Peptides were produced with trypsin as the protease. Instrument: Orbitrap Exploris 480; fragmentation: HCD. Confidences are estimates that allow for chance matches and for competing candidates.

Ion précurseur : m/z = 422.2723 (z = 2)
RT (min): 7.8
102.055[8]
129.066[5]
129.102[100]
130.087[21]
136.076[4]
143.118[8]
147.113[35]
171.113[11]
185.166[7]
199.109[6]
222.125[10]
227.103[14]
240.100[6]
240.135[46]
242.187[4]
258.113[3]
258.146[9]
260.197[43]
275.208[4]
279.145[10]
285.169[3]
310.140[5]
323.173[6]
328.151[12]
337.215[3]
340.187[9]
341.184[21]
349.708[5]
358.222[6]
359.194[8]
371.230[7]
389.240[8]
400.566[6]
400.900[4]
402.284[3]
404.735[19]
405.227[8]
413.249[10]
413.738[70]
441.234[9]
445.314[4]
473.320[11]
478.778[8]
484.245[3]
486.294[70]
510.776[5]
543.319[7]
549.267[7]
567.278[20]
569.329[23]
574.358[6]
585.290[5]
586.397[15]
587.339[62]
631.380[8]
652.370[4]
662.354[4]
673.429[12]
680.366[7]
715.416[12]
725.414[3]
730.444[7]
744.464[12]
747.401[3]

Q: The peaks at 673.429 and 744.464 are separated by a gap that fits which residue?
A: The difference is 71.035, which corresponds to alanine (A), residue mass 71.037.

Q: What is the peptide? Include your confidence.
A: VAVEVAKK [confident, 99%]

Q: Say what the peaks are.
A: {"imm E": 102.055, "y1-H2O": 129.102, "y1-NH3": 130.087, "a2": 143.118, "y1": 147.113, "b2": 171.113, "a3": 242.187, "y2": 275.208, "y6²⁺": 337.215, "y4": 445.314, "b6": 569.329, "y5": 574.358, "y6": 673.429, "y7": 744.464}

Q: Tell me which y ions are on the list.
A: y1, y2, y4, y5, y6 and y7.

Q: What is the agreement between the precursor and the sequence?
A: The calculated m/z comes out at 422.2686, for an error of +8.9 ppm.

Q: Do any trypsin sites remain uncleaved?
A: Missed sites: 1, after K7.